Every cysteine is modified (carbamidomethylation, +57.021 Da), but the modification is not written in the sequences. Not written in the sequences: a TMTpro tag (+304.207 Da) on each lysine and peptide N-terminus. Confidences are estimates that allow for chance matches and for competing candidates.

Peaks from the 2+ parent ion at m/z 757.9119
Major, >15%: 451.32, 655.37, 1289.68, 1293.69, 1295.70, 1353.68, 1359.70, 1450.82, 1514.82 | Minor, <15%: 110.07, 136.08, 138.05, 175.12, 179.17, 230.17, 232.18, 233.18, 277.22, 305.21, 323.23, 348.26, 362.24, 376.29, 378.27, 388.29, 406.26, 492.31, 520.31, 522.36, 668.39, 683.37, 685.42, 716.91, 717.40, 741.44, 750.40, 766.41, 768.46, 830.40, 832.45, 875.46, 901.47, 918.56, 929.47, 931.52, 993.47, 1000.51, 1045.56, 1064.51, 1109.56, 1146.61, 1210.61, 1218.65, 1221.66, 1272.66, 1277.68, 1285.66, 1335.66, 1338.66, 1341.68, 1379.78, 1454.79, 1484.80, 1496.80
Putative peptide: TNYM[Oxidation]YAK (confidence 99%)
PTMs: oxidation on M4
Molecular formula: C56[13C]14H109N11[15N]4O19S
Precursor error: -0.2 ppm
Matched intensity: 35%
Bonds covered: 6 of 6
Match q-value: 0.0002
Taxon: Rattus norvegicus
Measured neutral mass: 1513.809 Da
Annotated peaks: precursor = 1514.82; a3 = 655.37; y1 = 451.32; b3 = 683.37; y3 = 685.42; y2 = 522.36; b4-64 = 766.41; y4-64 = 768.46; whole tag = 305.21; b5-64 = 929.47; b1 = 406.26; b6-64 = 1000.51; b2 = 520.31; y6-64 = 1045.56; y5-64 = 931.52; b4 = 830.40; b5 = 993.47; b6 = 1064.51; a2 = 492.31; a1 = 378.27; imm. Y = 136.08; y4 = 832.45; y3-17 = 668.39; y6 = 1109.56

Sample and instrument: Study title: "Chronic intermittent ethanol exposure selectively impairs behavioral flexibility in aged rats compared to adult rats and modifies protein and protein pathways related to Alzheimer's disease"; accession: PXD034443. This sample is of Rattus norvegicus origin. Conditions of this sample: material: hippocampus; time: young adult (8 weeks old at start); tmt mix: ethanol gavage and water gavage rats; fraction: 8. The peptides come from proteins digested with trypsin. The peptides were measured on Q Exactive HF.